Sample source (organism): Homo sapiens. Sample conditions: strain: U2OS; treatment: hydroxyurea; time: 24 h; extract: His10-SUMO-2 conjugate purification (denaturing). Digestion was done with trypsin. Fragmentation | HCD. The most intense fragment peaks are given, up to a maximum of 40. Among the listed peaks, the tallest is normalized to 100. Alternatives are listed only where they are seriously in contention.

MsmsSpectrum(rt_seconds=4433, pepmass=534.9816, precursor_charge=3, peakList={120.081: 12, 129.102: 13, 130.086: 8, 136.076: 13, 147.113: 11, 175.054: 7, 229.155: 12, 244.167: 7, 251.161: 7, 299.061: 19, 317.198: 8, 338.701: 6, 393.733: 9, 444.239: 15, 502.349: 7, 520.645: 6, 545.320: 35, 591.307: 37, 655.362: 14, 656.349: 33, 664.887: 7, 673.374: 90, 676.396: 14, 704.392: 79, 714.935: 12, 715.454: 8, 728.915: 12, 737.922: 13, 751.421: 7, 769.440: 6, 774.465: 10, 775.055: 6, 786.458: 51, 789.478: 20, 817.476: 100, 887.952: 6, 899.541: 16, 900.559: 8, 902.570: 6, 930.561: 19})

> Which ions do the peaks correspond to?
147.113 = y1 | 545.320 = y5 | 673.374 = y6 | 786.458 = y7 | 393.733 = y7++ | 899.541 = y8 | 175.054 = b1 | 444.239 = b3 | 591.307 = b4 | 704.392 = b5 | 817.476 = b6 | 930.561 = b7 | 664.887 = b10++ | 728.915 = b12++ | 129.102 = y1-H2O | 130.086 = y1-NH3 | 656.349 = y6-NH3 | 676.396 = a5 | 789.478 = a6 | 902.570 = a7 | 120.081 = immonium F

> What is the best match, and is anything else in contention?
[Carbamyl]-MIRFILIQNRAGK
Estimated confidence: almost certain
Not ruled out: none found